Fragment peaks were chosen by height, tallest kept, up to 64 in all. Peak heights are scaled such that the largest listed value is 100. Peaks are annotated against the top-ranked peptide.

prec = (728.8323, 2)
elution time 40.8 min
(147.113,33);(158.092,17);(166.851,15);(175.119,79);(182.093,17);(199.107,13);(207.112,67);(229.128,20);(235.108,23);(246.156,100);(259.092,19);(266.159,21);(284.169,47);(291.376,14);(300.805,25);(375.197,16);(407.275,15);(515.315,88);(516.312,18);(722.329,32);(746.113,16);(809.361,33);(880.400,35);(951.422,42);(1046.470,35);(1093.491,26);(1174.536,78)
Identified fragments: y1 at 147.113; y8 at 722.329; y9 at 809.361; y10 at 880.400; y11 at 951.422; y13 at 1093.491; b2 at 235.108; a2 at 207.112
Assignment: SFEAAAASGGSASSEK
Probability correct: 90%
Chemical formula: C59H93N17O26
Calculated monoisotopic mass: 1455.6478 Da
Mass error: +1.6 ppm
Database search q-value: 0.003
From protein: Electron transfer flavoprotein subunit alpha, mitochondrial (Etfa, P13803)
Protein's organism: Rattus norvegicus
Cleavage: one end was not made by the enzyme
Order taken from the database: S1-F2, G9-E15

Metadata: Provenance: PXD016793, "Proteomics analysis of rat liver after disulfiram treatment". Sample origin: Rattus norvegicus. Recorded for this sample: strain: Sprague-Dawley; material: liver; treatment: none (standard diet alone); dose: 0 mg/kg body weight; medium: standard diet; time: 12 weeks. The digest was prepared with trypsin. How were the spectra acquired? On Q Exactive, using HCD.